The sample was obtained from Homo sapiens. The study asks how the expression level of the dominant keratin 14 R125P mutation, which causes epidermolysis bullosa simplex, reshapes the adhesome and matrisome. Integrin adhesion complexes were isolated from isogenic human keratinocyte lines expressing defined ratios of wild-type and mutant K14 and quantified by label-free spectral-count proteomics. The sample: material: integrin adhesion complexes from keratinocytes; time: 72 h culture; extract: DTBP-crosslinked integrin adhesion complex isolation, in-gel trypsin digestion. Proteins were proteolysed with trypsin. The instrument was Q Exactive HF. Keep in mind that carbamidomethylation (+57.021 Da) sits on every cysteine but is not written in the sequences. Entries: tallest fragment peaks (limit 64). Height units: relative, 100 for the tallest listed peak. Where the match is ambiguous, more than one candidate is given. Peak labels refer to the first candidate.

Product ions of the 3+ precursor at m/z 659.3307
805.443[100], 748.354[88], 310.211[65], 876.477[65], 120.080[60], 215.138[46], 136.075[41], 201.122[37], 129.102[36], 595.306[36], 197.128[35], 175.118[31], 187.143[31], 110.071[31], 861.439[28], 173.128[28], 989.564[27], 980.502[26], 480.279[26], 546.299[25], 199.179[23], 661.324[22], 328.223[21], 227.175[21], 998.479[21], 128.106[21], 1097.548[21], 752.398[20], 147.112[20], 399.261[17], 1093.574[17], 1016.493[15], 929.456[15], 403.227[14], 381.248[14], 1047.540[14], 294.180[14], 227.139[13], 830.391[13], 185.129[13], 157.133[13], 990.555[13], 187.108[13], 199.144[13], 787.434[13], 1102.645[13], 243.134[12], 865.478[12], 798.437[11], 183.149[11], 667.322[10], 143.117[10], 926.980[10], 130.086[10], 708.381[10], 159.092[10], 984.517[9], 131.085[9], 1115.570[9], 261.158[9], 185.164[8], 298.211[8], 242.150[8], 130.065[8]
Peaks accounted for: 110.071 (Imm-H), 136.075 (Imm-Y), 175.118 (y1), 399.261 (VSVI internal), 546.299 (y5), 661.324 (y6), 667.322 (b6), 748.354 (y7), 830.391 (b7), 861.439 (y8), 929.456 (b8), 998.479 (b9-H2O), 1016.493 (b9), 1047.540 (y10), 1097.548 (b10-H2O), 1115.570 (b10)
Likeliest peptide: MDGLLHYVSVISDNSGLR
Probability correct: 0.90
PTMs: none
Monoisotopic mass: 1974.9833 Da
Precursor mass error: -6.6 ppm
Matched intensity: 27%
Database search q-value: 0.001
Source protein: Laminin subunit alpha-3 (LAMA3, Q16787)
Position in protein: 2844-2861
Protein's organism: Homo sapiens
Order not fixed by the main ion series: M1-H6, N14-L17